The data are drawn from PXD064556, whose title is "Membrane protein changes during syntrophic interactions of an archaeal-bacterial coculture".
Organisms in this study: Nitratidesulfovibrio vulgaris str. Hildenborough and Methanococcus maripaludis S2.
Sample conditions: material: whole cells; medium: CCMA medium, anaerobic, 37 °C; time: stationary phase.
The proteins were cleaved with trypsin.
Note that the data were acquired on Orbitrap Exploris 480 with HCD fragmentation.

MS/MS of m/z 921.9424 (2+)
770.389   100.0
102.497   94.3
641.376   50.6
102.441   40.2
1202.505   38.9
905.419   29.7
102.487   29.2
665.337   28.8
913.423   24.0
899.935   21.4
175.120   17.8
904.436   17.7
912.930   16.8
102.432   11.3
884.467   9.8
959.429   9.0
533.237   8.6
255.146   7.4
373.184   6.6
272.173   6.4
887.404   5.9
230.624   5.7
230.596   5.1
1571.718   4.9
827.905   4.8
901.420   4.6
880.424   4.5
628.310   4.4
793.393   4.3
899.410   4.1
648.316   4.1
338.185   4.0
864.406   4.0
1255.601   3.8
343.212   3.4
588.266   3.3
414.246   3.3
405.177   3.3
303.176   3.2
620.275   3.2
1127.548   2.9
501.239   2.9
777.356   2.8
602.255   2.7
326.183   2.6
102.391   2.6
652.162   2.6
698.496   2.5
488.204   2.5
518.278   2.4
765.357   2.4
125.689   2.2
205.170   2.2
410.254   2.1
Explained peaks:
| m/z | ion |
|---|---|
| 175.120 | y1 |
| 255.146 | y2-17 |
| 272.173 | y2 |
| 326.183 | y3-17 |
| 343.212 | y3 |
| 414.246 | y4 |
| 628.310 | y13(2+) |
| 641.376 | y7 |
| 770.389 | y16(2+) |
| 777.356 | b17-18(2+) |
| 827.905 | y17(2+) |
| 884.467 | y10 |
| 912.930 | precursor-18(2+) |
| 913.423 | precursor-17(2+) |
| 959.429 | b9 |
| 1127.548 | y12 |
| 1202.505 | b12 |
| 1255.601 | y13 |
| 1571.718 | b17 |
Rank 1: TSDAGRQNEGADGAVAAPR
ID confidence: very high, 99%
Runners-up: n/a
Modified residues: none
Molecular formula: C72H119N27O30
Mass error: +4.7 ppm
Intensity explained: 46%
Bonds covered: 10 of 18
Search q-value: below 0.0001
Protein match: Phosphotransbutyrylase (ptB, Q72EF1)
Protein positions: 15-33
Organism: Nitratidesulfovibrio vulgaris
Neutral mass: 1841.870 Da
Stretches of unproven order: T1-S2, A4-R6, N8-E9, G10-D12, G13-V15